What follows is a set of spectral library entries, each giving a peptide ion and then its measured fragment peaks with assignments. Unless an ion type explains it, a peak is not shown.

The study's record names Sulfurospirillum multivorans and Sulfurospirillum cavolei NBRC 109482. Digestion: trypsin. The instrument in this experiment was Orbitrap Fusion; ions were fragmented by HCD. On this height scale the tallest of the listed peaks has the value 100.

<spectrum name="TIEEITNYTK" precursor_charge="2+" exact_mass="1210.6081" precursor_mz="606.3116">
<masses>129.102 130.086 136.076 147.113 187.144 197.128 215.139 216.098 231.098 241.082 243.134 248.161 259.092 326.171 344.182 354.166 372.177 379.161 411.224 455.214 473.224 508.241 525.267 609.288 626.315 739.400 850.432 868.442 979.475 997.485</masses>
<heights>2.0 1.4 1.3 3.9 100.0 1.4 21.4 1.9 1.5 1.7 2.4 4.1 4.3 2.1 3.6 1.4 2.3 2.1 5.7 2.7 3.3 1.6 6.6 1.2 17.7 10.8 2.0 12.8 7.6 45.8</heights>
<ion>"y1-H2O" "y1-NH3" "imm. Y" "y1" "a2" "b2-H2O" "b2" "TN internal" "EE-CO internal" "EE-H2O internal" "IE internal" "y2" "EE internal" "b3-H2O" "b3" "IEE-H2O internal" "IEE internal" "TNY internal" "y3" "b4-H2O" "b4" "y4-NH3" "y4" "y5-NH3" "y5" "y6" "y7-H2O" "y7" "y8-H2O" "y8"</ion>
</spectrum>
How sure: very high

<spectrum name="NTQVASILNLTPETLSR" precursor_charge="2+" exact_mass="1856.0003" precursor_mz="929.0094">
<masses>101.071 175.119 188.103 198.087 200.139 201.123 216.098 228.134 230.113 262.151 299.171 326.146 327.130 329.182 344.156 375.235 386.203 415.230 425.214 426.198 443.225 476.283 496.252 497.236 514.262 583.284 584.265 601.295 685.351 696.368 702.379 714.379 803.427 809.452 810.436 827.462 916.511 1013.528 1030.554 1054.590 1126.615 1143.637 1256.722 1343.754 1397.772 1414.791 1513.860</masses>
<heights>10.8 9.4 4.2 6.8 7.6 5.3 12.9 11.6 7.2 9.2 7.3 19.8 6.9 6.4 49.7 4.6 4.2 4.5 6.4 6.1 40.0 10.8 8.0 5.9 16.4 14.9 5.1 8.9 4.4 17.1 100.0 5.2 67.6 5.0 4.0 5.2 30.9 5.2 73.2 7.2 4.9 96.0 26.0 48.8 5.4 60.9 17.1</heights>
<ion>"imm. Q" "y1" "a2" "b2-H2O" "QV-CO internal" "SI internal" "b2" "QV internal" "TQ internal" "y2" "QVA internal" "b3-H2O" "b3-NH3" "TQV internal" "b3" "y3" "QVAS internal" "a4" "b4-H2O" "b4-NH3" "b4" "y4" "b5-H2O" "b5-NH3" "b5" "b6-H2O" "b6-NH3" "b6" "y6-NH3" "b7-H2O" "y6" "b7" "y7" "b8-H2O" "b8-NH3" "b8" "y8" "y9-NH3" "y9" "b10" "y10-NH3" "y10" "y11" "y12" "y13-NH3" "y13" "y14"</ion>
</spectrum>
How sure: very high

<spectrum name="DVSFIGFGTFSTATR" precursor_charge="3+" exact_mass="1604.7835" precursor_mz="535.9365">
<masses>120.081 159.076 171.113 175.119 177.102 187.108 205.097 207.113 215.103 235.108 259.140 276.167 284.124 302.134 347.204 348.192 383.199 405.213 411.709 431.193 448.252 449.203 485.244 513.754 517.273 570.295 570.798 682.352 783.400 822.412 840.422 969.480 987.491 1026.501 1044.511 1157.594</masses>
<heights>70.5 2.7 3.2 7.3 7.0 100.0 4.6 27.4 24.0 22.2 3.9 4.5 9.9 8.0 12.0 3.0 2.7 4.1 3.0 9.9 20.6 3.8 3.4 5.0 2.6 2.7 2.8 26.7 6.5 11.0 22.4 4.1 5.8 18.0 20.6 3.1</heights>
<ion>"imm. F" "GT internal" "IG internal" "y1" "GF-CO internal" "a2" "GF internal" "SF-CO internal" "b2" "SF internal" "y2-NH3" "y2" "b3-H2O" "b3" "y3" "SFI internal" "y7-H2O²⁺" "SFIG internal" "y8-H2O²⁺" "b4-H2O" "y4" "b4" "y9-H2O²⁺" "y10-H2O²⁺" "y5-H2O" "y11-H2O²⁺" "y11-H2O²⁺ 13C" "y6" "y7" "y8-H2O" "y8" "y9-H2O" "y9" "y10-H2O" "y10" "y11"</ion>
</spectrum>
How sure: very high

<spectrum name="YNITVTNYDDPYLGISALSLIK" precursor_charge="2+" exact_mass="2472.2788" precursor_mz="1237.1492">
<masses>129.102 136.076 147.113 173.128 183.113 201.123 215.139 216.098 228.134 250.119 260.197 278.113 373.281 379.161 391.198 460.313 474.235 475.219 478.230 492.245 563.320 573.304 573.398 591.314 644.434 674.354 692.364 731.467 844.553 901.572 969.468 1014.656 1177.719 1274.773 1389.801 1504.827 1667.891 1668.893 1781.934 1882.975</masses>
<heights>12.3 37.6 12.5 6.3 6.0 7.5 15.6 8.0 8.1 8.2 9.0 100.0 10.0 7.7 31.5 23.8 58.1 6.4 12.2 28.9 6.7 29.7 10.3 14.9 8.3 8.4 8.9 42.7 6.8 48.6 6.9 18.1 6.8 83.3 21.9 23.4 9.4 11.1 9.3 19.9</heights>
<ion>"y1-H2O" "imm. Y" "y1" "TV-CO internal" "TV-H2O internal" "TV internal" "IT internal" "TN internal" "NI internal" "a2" "y2" "b2" "y3" "TNY internal" "b3" "y4" "b4-H2O" "b4-NH3" "VTNY internal" "b4" "a5" "b5-H2O" "y5" "b5" "y6" "b6-H2O" "b6" "y7" "y8" "y9" "b8" "y10" "y11" "y12" "y13" "y14" "y15" "y15 13C" "y16" "y17"</ion>
</spectrum>
How sure: very high

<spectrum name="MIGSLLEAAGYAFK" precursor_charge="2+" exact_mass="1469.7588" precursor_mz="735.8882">
<masses>104.053 120.081 129.102 130.086 136.076 147.113 171.113 173.128 201.123 217.137 227.175 240.134 243.134 245.132 258.145 292.129 294.181 302.153 361.190 363.167 365.218 371.175 371.229 389.185 474.275 484.259 502.270 528.282 585.304 656.341 727.379 838.410 856.421 969.505 1082.589 1169.622 1208.633 1226.643 1339.728</masses>
<heights>2.9 5.8 6.9 2.9 8.1 6.5 2.0 2.5 9.8 100.0 1.9 11.6 2.0 24.5 9.0 2.8 8.7 8.8 2.5 2.7 10.4 11.2 5.7 9.5 4.6 5.6 4.6 6.3 16.7 15.4 26.3 4.4 36.0 39.5 13.4 6.5 3.7 50.5 2.7</heights>
<ion>"imm. M" "imm. F" "y1-H2O" "y1-NH3" "imm. Y" "y1" "IG internal" "SL-CO internal" "SL internal" "a2" "LL internal" "IGS-H2O internal" "LE internal" "b2" "IGS internal" "AGY internal" "y2" "b3" "a4" "AAGY internal" "y3" "b4-H2O" "IGSL internal" "b4" "a5" "b5-H2O" "b5" "y4" "y5" "y6" "y7" "y8-H2O" "y8" "y9" "y10" "y11" "y12-H2O" "y12" "y13"</ion>
</spectrum>
How sure: very high